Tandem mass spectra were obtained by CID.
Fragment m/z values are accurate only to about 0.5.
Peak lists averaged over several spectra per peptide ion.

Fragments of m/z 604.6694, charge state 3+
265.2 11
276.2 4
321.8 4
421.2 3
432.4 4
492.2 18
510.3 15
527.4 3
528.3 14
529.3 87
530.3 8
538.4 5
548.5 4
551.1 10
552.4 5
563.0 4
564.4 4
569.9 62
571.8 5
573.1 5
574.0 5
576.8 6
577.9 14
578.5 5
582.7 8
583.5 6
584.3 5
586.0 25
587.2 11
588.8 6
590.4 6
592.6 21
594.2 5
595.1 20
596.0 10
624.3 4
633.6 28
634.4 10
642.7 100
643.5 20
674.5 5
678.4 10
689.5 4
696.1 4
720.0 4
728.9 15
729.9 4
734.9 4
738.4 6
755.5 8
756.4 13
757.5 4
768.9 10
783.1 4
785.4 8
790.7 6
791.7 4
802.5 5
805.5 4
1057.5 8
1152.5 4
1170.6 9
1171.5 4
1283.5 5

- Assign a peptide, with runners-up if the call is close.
  * EIITAPLDGM[Oxidation]ILPGVTR - 99%

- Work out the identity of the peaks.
  265.2 (y5++), 276.2 (y2), 321.8 (y6++), 432.4 (y4), 510.3 (b5-H2O), 528.3 (b5), 529.3 (y5), 530.3 (y5 isotope), 576.8 (b11-H2O++), 586.0 (b11++), 624.3 (y6-H2O), 642.7 (y12++ or b12++), 678.4 (y13++), 728.9 (y14++), 755.5 (y7), 768.9 (b15++), 785.4 (y15++), 1057.5 (b10), 1170.6 (b11), 1171.5 (b11 isotope)

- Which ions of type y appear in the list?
  y2, y4, y5, y6, y7, y13, y14 and y15.

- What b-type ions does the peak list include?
  b5, b10, b11 and b15.